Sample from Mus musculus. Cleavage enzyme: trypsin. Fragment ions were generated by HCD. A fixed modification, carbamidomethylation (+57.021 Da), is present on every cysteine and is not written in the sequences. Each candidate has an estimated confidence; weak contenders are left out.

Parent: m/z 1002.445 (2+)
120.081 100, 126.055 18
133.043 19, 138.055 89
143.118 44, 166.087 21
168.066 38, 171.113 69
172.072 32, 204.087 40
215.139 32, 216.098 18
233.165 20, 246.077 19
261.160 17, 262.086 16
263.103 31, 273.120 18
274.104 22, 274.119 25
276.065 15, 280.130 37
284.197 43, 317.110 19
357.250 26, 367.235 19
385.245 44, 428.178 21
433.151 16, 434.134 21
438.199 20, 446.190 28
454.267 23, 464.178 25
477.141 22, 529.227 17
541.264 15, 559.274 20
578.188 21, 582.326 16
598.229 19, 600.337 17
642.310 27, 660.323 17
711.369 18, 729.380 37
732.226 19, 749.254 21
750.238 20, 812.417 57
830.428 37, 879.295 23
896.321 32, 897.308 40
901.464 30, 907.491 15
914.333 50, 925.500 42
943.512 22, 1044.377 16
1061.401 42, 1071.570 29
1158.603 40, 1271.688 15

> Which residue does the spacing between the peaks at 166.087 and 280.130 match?
For a gap of 114.043, the match is asparagine (N), with residue mass 114.043.

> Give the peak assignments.
y1 +F	166.087
y2 +N	280.130
y4 +TG	438.199
y5 +C	598.229
y9	914.333
y10 +F	1061.401
b2 +AV	171.113
b3 +L	284.197
b4 +T	385.245
b6 +SQ	600.337
b7 +E	729.380
b8 +T	830.428
b9 +L	943.512
y2-NH3	263.103
y9-H2O	896.321
y9-NH3	897.308
y10-NH3	1044.377
b4-H2O	367.235
b5-H2O	454.267
b6-H2O	582.326
b7-H2O	711.369
b8-H2O	812.417
b9-H2O	925.500
a2	143.118
a4	357.250
int GN	172.072
int LT	215.139
int SQ	216.098
int LF-CO	233.165
int LF	261.160
int CT	262.086
int TGN	273.120
int DC	276.065
int GGSD	317.110
int CTGN	433.151
int DCTG	434.134
int TSQE	446.190
F immonium	120.081
C(cam) immonium	133.043

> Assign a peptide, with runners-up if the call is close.
AVLTSQETLFGGSDCTGNF (probable)

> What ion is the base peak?
The peak at m/z 120.081 is F immonium: the immonium ion of phenylalanine.

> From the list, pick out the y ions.
y1, y2, y4, y5, y9 and y10.